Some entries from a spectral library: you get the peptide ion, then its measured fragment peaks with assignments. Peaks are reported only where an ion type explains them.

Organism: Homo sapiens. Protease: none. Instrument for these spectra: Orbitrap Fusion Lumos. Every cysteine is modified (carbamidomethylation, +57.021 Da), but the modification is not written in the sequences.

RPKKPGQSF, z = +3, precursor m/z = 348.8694
mass:101.071, abundance:3, label:imm(Q) | mass:120.081, abundance:100, label:imm(F) | mass:166.086, abundance:41, label:y1 | mass:235.107, abundance:4, label:y2-H2O |
mass:253.118, abundance:9, label:y2 | mass:254.161, abundance:15, label:b2 | mass:255.678, abundance:8, label:b4^2 | mass:283.140, abundance:11, label:PGQ internal |
mass:364.245, abundance:4, label:b3-H2O | mass:370.170, abundance:4, label:PGQS internal | mass:382.255, abundance:18, label:b3 | mass:431.253, abundance:6, label:b8-H2O^2 |
mass:510.350, abundance:11, label:b4 | mass:664.428, abundance:12, label:b6 | mass:775.454, abundance:19, label:b7-NH3 | mass:792.480, abundance:13, label:b7 |
mass:862.487, abundance:29, label:b8-NH3 | mass:879.511, abundance:30, label:b8
Probability correct: 0.99

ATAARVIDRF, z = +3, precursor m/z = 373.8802
mass:120.081, abundance:10, label:imm(F) | mass:143.081, abundance:3, label:AA internal | mass:145.097, abundance:15, label:a2 | mass:155.081, abundance:4, label:b2-H2O |
mass:173.092, abundance:7, label:b2 | mass:299.182, abundance:2, label:AAR internal | mass:305.160, abundance:3, label:y2-NH3 | mass:322.186, abundance:11, label:y2 |
mass:403.234, abundance:2, label:y6^2 | mass:437.214, abundance:5, label:y3 | mass:550.298, abundance:5, label:y4 | mass:649.366, abundance:11, label:y5 |
mass:788.441, abundance:7, label:y6-NH3 | mass:859.477, abundance:7, label:y7-NH3 | mass:876.501, abundance:21, label:y7 | mass:947.539, abundance:100, label:y8 |
mass:1030.572, abundance:4, label:y9-H2O | mass:1048.586, abundance:60, label:y9
Probability correct: 0.99

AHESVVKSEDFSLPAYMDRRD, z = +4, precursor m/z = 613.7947
mass:136.075, abundance:1, label:imm(Y) | mass:181.108, abundance:1, label:a2 | mass:209.103, abundance:8, label:b2 | mass:223.627, abundance:3, label:y3^2 |
mass:338.144, abundance:2, label:b3 | mass:506.235, abundance:1, label:b5-H2O | mass:524.245, abundance:2, label:b5 | mass:541.758, abundance:1, label:b10^2 |
mass:623.311, abundance:4, label:b6 | mass:794.369, abundance:1, label:y20^3 | mass:1023.464, abundance:3, label:y8 | mass:1136.555, abundance:2, label:y9 |
mass:1223.581, abundance:5, label:y10 | mass:1370.649, abundance:11, label:y11 | mass:1485.683, abundance:11, label:y12 | mass:1614.718, abundance:6, label:y13 |
mass:1701.748, abundance:25, label:y14 | mass:1829.845, abundance:16, label:y15 | mass:1928.916, abundance:6, label:y16 | mass:2115.012, abundance:11, label:y18 |
mass:2226.044, abundance:8, label:y19-H2O | mass:2244.055, abundance:39, label:y19 | mass:2381.113, abundance:27, label:y20 | mass:2452.149, abundance:100, label:p
Probability correct: 0.99

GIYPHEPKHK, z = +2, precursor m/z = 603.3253
mass:110.071, abundance:1, label:imm(H) | mass:129.102, abundance:13, label:y1-H2O | mass:130.086, abundance:1, label:y1-NH3 | mass:136.076, abundance:19, label:imm(Y) |
mass:143.118, abundance:5, label:a2 | mass:147.113, abundance:4, label:y1 | mass:171.113, abundance:4, label:b2 | mass:226.154, abundance:3, label:PK internal |
mass:235.118, abundance:4, label:PH internal | mass:266.161, abundance:2, label:y2-H2O | mass:284.171, abundance:6, label:y2 | mass:334.175, abundance:3, label:b3 |
mass:364.161, abundance:3, label:PHE internal | mass:491.307, abundance:2, label:y4-H2O | mass:509.318, abundance:12, label:y4 | mass:527.225, abundance:1, label:YPHE internal |
mass:568.287, abundance:2, label:b5 | mass:589.309, abundance:2, label:PHEPK internal | mass:620.351, abundance:3, label:y5-H2O | mass:638.361, abundance:4, label:y5 |
mass:669.337, abundance:1, label:a6 | mass:697.329, abundance:9, label:b6 | mass:757.409, abundance:6, label:y6-H2O | mass:775.420, abundance:21, label:y6 |
mass:854.459, abundance:14, label:y7-H2O | mass:872.473, abundance:97, label:y7 | mass:922.476, abundance:6, label:b8 | mass:1017.521, abundance:6, label:y8-H2O |
mass:1035.535, abundance:34, label:y8 | mass:1041.522, abundance:10, label:b9-H2O | mass:1059.533, abundance:5, label:b9 | mass:1205.643, abundance:100, label:p
Probability correct: 0.99